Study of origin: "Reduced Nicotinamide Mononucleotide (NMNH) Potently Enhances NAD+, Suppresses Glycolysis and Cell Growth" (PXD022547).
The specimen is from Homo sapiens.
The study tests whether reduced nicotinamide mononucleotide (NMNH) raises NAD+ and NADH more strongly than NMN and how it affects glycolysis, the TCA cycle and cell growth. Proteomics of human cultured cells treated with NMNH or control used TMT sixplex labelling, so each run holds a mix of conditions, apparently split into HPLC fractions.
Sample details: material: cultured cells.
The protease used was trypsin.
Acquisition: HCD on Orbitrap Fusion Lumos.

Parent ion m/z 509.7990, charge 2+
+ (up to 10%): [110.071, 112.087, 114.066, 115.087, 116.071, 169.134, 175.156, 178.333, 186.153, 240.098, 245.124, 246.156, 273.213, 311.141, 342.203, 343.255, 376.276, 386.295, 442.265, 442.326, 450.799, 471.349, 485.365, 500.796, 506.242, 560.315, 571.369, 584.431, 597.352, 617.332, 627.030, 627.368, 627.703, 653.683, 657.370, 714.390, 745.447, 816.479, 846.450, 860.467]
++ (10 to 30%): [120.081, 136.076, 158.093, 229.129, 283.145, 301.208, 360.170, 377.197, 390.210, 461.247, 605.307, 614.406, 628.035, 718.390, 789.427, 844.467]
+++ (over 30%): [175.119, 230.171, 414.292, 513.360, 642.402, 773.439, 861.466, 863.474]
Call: [+229.1629]-ALVEMAR, 99%
Modifications: a TMT 6/10/11-plex tag on the N-terminus
Theoretical neutral mass: 1017.5844 Da
Backbone bonds with an ion: 6 of 6
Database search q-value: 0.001
Protein's organism: Homo sapiens
Precursor neutral mass: 1017.583 Da
Stretches of unproven order: none
Fragment annotation: y1 = 175.119 | y2 = 246.156 | y3 = 377.197 | y4 = 506.242 | y5 = 605.307 | y6 = 718.390 | b1 = 301.208 | b2 = 414.292 | b3 = 513.360 | b4 = 642.402 | b5 = 773.439 | y1-NH3 = 158.093 | y2-NH3 = 229.129 | y3-NH3 = 360.170 | a1 = 273.213 | a2 = 386.295 | a3 = 485.365 | a4 = 614.406 | a5 = 745.447 | precursor-H2O^2 = 500.796 | internal LVE = 342.203 | R-NH3 immonium = 112.087 | cleaved tag = 230.171